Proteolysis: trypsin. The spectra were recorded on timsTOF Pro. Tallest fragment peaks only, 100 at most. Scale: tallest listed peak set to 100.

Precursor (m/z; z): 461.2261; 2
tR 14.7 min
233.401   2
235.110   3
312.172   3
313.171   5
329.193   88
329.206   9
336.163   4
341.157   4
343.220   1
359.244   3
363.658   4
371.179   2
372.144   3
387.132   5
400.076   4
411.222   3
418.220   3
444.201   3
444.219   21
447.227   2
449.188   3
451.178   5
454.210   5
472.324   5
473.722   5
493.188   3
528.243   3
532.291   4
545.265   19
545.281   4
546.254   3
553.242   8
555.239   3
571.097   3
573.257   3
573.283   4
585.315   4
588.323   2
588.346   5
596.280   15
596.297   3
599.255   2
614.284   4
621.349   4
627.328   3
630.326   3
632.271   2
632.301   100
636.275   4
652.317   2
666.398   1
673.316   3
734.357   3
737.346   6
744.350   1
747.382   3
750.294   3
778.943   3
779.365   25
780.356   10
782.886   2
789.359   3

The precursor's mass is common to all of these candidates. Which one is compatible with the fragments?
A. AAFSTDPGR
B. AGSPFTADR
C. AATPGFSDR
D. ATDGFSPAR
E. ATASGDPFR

A, i.e. AAFSTDPGR. For the b and y ions, the match counts are 5 for A, 1 for B, 3 for C, 0 for D and 0 for E.

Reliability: near certain
Annotation: y3 = 329.19, y4 = 444.22, y5 = 545.27, y6 = 632.30, y7 = 779.37, y3-NH3 = 312.17, y5-NH3 = 528.24, y6-H2O = 614.28, internal FS = 235.11, internal FSTD = 451.18